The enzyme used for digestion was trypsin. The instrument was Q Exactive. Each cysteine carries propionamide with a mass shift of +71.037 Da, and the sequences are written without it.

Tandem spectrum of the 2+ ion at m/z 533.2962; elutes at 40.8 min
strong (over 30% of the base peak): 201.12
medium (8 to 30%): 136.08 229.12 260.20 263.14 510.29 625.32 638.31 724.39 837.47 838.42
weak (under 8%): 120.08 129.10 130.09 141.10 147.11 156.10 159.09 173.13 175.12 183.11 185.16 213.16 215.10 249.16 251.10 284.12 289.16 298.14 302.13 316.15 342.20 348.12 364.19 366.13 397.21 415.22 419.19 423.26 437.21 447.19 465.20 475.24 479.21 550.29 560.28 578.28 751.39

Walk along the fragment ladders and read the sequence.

Charge 2+ and m/z 533.2962 put the neutral mass of the precursor at 1064.578 Da.

y series | from C-terminus | start H2O + H+ (19.018):
y1 147.11: +128.09 = K
y2 260.20: +113.09 = L/I
y3 423.26: +163.06 = Y
y4 510.29: +87.03 = S
y5 625.32: +115.03 = D
y6 724.39: +99.07 = V
y7 837.47: +113.08 = L/I
From the final y ion to the whole peptide (MH+): 228.12 = maybe D + L/I, or E + V; order not shown

b series (read from the N-terminus; start 1.007, a proton):
b2 229.12: +228.11 = maybe D + L/I, or E + V, or M + P; order not shown
b3 342.20: +113.08 = L/I

That gives <228.11>LVDSYLK; these steps do not settle the rest. Mass does not tell L from I, so L stands for either.

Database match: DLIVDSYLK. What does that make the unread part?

DL accounts for the 228.11 gap (calc. 228.111).
Peptide mass: 1064.575 Da (calculated).

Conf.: 99%
What each peak is: 201.12 = a2, 229.12 = b2, 724.39 = y6, 837.47 = y7, 625.32 = y5, 510.29 = y4, 260.20 = y2, 136.08 = immonium Y, 185.16 = internal IV-CO, 348.12 = internal DSY-H2O, 366.13 = internal DSY, 147.11 = y1, 129.10 = y1-H2O, 479.21 = internal DSYL, 423.26 = y3, 251.10 = internal SY, 213.16 = internal IV, 302.13 = internal VDS, 342.20 = b3, 130.09 = y1-NH3, 465.20 = internal VDSY, 415.22 = internal IVDS, 364.19 = internal SYL, 284.12 = internal VDS-H2O, 215.10 = internal VD